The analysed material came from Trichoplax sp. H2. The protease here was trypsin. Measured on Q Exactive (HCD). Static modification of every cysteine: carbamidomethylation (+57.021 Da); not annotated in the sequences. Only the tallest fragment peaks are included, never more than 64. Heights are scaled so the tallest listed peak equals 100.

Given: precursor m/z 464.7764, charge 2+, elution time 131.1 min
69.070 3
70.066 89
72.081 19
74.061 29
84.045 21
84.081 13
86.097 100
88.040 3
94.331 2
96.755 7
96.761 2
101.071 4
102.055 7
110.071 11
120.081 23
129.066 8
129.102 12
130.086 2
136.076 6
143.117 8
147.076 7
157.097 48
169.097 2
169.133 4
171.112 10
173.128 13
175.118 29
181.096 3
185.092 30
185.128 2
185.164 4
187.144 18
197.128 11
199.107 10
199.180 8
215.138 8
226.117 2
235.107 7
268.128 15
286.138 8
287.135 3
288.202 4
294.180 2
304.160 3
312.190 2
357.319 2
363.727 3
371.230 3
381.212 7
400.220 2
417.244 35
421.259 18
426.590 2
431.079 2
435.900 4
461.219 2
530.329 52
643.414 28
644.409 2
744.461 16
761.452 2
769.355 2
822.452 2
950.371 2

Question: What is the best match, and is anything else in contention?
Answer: SPTLIIER
Confidence in the match: confident, 99%
Alternative assignments: nothing close

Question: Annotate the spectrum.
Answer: Imm-L/I at 86.097, Imm-P at 70.066, y4 at 530.329, a2 at 157.097, y3 at 417.244, b2 at 185.092, Imm-T at 74.061, y1 at 175.118, y5 at 643.414, Imm-E-H2O at 84.045, int(TL-CO) at 187.144, y7^2+ at 421.259, y6 at 744.461, b3-H2O at 268.128, int(TL-H2O) at 197.128, int(PT-CO) at 171.112, int(PT) at 199.107, int(TL) at 215.138, b3 at 286.138, Imm-E at 102.055, b4-H2O at 381.212, int(PT-H2O) at 181.096, y6-H2O^2+ at 363.727, y2 at 304.160, y2-NH3 at 287.135, int(PTL-H2O) at 294.180, y3-NH3 at 400.220, int(PTL) at 312.190

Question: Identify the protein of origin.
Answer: Eukaryotic translation initiation factor 3 subunit B (TRIADDRAFT_21889, B3RPX9, Trichoplax adhaerens), residues 199 to 206.